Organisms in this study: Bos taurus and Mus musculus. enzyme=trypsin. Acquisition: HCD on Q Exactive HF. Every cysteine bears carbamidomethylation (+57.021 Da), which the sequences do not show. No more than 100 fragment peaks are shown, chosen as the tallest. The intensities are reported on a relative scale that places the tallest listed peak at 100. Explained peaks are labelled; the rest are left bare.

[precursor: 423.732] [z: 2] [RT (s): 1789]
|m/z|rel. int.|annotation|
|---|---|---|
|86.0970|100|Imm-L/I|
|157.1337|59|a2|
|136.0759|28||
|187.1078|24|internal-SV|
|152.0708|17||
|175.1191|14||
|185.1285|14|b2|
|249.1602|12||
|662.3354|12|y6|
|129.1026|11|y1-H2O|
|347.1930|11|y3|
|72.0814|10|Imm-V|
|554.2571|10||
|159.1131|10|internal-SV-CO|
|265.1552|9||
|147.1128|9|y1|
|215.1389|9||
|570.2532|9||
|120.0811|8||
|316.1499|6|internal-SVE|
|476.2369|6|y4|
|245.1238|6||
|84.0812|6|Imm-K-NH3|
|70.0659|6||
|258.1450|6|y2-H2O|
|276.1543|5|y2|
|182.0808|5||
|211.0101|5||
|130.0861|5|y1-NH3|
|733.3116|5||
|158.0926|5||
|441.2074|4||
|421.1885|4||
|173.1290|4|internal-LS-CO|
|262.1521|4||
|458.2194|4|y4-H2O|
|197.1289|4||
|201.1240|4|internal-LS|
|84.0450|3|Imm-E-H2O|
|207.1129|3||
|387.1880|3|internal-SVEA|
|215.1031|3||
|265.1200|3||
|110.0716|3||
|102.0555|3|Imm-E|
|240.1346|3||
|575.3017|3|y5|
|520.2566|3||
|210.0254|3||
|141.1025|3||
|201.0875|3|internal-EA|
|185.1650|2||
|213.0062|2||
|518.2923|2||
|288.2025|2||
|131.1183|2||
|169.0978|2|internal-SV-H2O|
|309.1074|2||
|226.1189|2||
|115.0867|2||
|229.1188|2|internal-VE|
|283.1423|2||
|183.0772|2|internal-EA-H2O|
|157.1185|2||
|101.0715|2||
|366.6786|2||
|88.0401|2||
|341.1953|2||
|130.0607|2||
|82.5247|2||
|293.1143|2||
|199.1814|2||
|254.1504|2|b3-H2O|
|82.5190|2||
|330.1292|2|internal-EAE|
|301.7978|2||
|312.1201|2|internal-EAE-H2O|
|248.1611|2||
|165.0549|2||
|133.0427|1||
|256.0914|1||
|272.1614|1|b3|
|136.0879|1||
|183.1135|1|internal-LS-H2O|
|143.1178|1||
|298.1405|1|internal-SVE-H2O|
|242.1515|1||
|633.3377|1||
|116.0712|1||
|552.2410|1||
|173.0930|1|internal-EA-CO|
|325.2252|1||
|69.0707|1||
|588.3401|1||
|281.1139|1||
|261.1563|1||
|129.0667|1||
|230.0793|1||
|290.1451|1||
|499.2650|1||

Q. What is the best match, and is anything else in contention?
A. ALSVEAEK
Reliability: firm, 99%

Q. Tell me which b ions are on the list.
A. b2 and b3.

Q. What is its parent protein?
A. RNA-binding protein Ro60 (RO60, O08848, Mus musculus), residues 217 to 224 (shared; other genes: 1).

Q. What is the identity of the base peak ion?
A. The ion Imm-L/I gives the peak at m/z 86.0970; it corresponds to the immonium ion of leucine or isoleucine.

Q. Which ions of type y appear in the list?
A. y1, y2, y3, y4, y5 and y6.